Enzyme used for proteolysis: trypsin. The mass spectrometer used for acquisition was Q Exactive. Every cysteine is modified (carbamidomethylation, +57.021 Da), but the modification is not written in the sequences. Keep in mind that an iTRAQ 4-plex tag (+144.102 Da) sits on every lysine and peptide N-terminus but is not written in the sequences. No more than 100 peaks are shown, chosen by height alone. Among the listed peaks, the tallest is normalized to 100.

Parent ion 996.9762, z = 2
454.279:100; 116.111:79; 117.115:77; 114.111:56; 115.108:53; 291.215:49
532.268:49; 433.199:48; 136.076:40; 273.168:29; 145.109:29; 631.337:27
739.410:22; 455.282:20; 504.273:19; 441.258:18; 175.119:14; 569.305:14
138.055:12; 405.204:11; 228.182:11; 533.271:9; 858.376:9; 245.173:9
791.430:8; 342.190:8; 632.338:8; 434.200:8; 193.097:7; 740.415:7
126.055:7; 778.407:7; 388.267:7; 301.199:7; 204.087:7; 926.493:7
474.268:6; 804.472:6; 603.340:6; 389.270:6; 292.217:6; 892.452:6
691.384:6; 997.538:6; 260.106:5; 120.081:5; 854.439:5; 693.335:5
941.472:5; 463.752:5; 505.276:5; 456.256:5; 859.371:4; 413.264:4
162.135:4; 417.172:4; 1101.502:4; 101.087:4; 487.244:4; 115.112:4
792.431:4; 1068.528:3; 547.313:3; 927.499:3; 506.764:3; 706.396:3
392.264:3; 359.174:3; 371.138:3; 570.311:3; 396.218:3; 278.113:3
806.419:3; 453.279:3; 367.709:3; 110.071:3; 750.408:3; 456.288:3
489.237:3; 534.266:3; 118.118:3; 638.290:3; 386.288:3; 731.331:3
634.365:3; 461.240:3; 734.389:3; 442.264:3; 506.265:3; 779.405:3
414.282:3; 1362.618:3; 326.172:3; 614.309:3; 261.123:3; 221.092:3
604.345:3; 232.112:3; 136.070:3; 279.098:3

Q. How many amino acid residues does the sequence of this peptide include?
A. It contains 14 residues.

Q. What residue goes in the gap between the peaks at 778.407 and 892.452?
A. Peak-to-peak difference 114.045; matches asparagine (N), residue mass 114.043.

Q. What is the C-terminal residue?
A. Lysine [K].

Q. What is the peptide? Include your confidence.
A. QCVVFNCSDGLDYK
Conf.: 99%

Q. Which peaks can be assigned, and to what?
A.
m/z 114.11: reporter ion
m/z 115.11: reporter ion
m/z 115.11: reporter ion
m/z 116.11: reporter ion
m/z 117.12: reporter ion
m/z 118.12: reporter ion M+1
m/z 120.08: Imm-F
m/z 136.08: Imm-Y
m/z 145.11: intact tag
m/z 232.11: CV-28 internal
m/z 245.17: a1
m/z 260.11: CV internal
m/z 273.17: b1
m/z 279.10: DY internal
m/z 291.22: y1
m/z 292.22: y1 M+1
m/z 359.17: CVV internal
m/z 405.20: a2
m/z 433.20: b2
m/z 434.20: b2 M+1
m/z 454.28: y2
m/z 455.28: y2 M+1
m/z 456.29: y2 M+2
m/z 504.27: a3
m/z 505.28: a3 M+1
m/z 532.27: b3
m/z 533.27: b3 M+1
m/z 569.31: y3
m/z 570.31: y3 M+1
m/z 603.34: a4
m/z 604.35: a4 M+1
m/z 614.31: b4-17
m/z 631.34: b4
m/z 632.34: b4 M+1
m/z 739.41: y5
m/z 740.42: y5 M+1
m/z 750.41: a5
m/z 778.41: b5
m/z 779.41: b5 M+1
m/z 854.44: y6
m/z 892.45: b6
m/z 941.47: y7
m/z 1101.50: y8
m/z 1362.62: y10

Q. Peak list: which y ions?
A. y1, y2, y3, y5, y6, y7, y8 and y10.

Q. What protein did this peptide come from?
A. Dynein axonemal heavy chain 3 (Dnah3, Q8BW94), residues 1416 to 1429 (shared; other genes: 1).